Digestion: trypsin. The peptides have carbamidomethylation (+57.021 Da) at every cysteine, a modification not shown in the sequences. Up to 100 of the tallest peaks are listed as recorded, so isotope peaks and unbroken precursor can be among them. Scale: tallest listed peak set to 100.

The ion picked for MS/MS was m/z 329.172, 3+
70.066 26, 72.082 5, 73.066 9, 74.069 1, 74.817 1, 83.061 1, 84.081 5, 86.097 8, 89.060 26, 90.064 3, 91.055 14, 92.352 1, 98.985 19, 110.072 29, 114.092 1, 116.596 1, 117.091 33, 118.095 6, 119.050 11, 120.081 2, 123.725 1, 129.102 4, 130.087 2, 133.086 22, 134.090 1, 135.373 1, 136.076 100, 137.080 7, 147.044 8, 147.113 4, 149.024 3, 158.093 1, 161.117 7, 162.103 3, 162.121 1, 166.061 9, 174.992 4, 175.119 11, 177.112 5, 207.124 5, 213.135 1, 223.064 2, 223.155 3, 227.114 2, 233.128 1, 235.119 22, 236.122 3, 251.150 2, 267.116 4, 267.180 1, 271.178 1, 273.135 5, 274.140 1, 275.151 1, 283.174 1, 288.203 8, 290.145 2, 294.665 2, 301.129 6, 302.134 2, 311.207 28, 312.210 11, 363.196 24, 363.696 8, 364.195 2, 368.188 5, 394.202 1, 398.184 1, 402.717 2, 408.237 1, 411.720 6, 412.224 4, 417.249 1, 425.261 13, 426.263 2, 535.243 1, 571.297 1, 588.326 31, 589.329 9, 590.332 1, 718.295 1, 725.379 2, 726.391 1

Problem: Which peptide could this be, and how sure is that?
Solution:
- YPHYHLR | very high

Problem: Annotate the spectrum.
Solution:
70.07,immonium P
86.10,immonium L/I
110.07,immonium H
136.08,immonium Y
137.08,immonium Y isotope
158.09,y1-NH3+
175.12,y1+
207.12,int(PH-CO)
213.14,y3++
223.16,int(HL-CO)
233.13,a2+
235.12,int(PH)
236.12,int(PH) isotope
251.15,int(HL)
271.18,y2-NH3+
273.14,int(HY-CO)
274.14,int(HY-CO) isotope
288.20,y2+
294.67,y4++
301.13,int(HY)
302.13,int(HY) isotope
363.20,y5++
363.70,y5++ isotope
364.20,y5++ 2nd isotope
398.18,b3+
408.24,y3-NH3+
411.72,y6++
412.22,y6++ isotope
425.26,y3+
426.26,y3+ isotope
535.24,int(PHYH)
571.30,y4-NH3+
588.33,y4+
589.33,y4+ isotope
590.33,y4+ 2nd isotope
725.38,y5+

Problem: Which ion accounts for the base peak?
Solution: The peak at m/z 136.076 is assigned to immonium Y, which represents the immonium ion of tyrosine.